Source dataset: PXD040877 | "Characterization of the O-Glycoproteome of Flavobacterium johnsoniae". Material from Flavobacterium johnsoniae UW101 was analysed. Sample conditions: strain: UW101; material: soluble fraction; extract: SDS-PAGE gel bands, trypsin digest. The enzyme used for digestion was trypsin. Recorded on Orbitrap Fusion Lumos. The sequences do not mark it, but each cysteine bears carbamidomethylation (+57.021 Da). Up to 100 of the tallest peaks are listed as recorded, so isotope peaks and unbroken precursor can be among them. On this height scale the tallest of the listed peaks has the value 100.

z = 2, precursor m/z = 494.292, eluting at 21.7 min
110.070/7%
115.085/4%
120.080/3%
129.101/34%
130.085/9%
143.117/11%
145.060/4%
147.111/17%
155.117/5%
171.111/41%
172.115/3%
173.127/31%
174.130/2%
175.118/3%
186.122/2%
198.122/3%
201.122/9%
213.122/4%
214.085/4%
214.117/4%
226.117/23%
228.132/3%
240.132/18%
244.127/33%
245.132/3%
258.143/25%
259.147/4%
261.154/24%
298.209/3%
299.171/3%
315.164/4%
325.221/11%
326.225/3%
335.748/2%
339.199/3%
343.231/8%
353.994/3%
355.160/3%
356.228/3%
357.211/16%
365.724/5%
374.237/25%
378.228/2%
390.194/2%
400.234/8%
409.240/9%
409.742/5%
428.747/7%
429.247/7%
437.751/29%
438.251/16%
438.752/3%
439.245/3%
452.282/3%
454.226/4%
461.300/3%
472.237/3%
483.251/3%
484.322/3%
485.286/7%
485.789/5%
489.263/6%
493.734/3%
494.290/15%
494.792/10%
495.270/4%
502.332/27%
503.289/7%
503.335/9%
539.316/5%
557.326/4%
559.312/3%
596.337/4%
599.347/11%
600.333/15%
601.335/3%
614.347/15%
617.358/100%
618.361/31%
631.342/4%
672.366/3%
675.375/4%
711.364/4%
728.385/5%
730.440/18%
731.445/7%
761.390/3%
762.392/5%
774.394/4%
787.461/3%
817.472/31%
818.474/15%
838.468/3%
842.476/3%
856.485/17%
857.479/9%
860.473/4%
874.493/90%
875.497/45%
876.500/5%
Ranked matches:
1. IGSIN(+0.98)KINK (confidence 99%)
Molecular formula: C43H78N12O14
Monoisotopic mass: 986.5760 Da
Share of listed intensity explained: 80%
Backbone bonds with an ion: 8 of 8
Species: Flavobacterium johnsoniae
Stretches of unproven order: none
Annotation: 129.101 (y1-H2O), 130.085 (y1-NH3), 143.117 (a2), 145.060 (internal GS), 147.111 (y1), 171.111 (b2), 172.115 (b2 isotope), 173.127 (internal SI-CO), 174.130 (internal SI-CO isotope), 201.122 (internal SI), 228.132 (internal IN), 240.132 (b3-H2O), 244.127 (y2-NH3), 245.132 (y2-NH3 isotope), 258.143 (b3), 259.147 (b3 isotope), 261.154 (y2), 356.228 (y3-H2O), 357.211 (y3-NH3), 365.724 (y6²⁺), 374.237 (y3), 400.234 (y7-H2O²⁺), 409.240 (y7²⁺), 409.742 (y7²⁺ isotope), 428.747 (y8-H2O²⁺), 429.247 (y8-H2O²⁺ isotope), 437.751 (y8²⁺), 438.251 (y8²⁺ isotope), 438.752 (y8²⁺ 2nd isotope), 484.322 (y4-H2O), 485.286 (precursor-H2O²⁺), 485.789 (precursor-H2O²⁺ isotope), 494.290 (precursor²⁺), 494.792 (precursor²⁺ isotope), 502.332 (y4), 503.335 (y4 isotope), 596.337 (b6-H2O), 600.333 (y5-NH3), 601.335 (y5-NH3 isotope), 614.347 (b6), 617.358 (y5), 618.361 (y5 isotope), 730.440 (y6), 731.445 (y6 isotope), 817.472 (y7), 818.474 (y7 isotope), 856.485 (y8-H2O), 874.493 (y8), 875.497 (y8 isotope), 876.500 (y8 2nd isotope)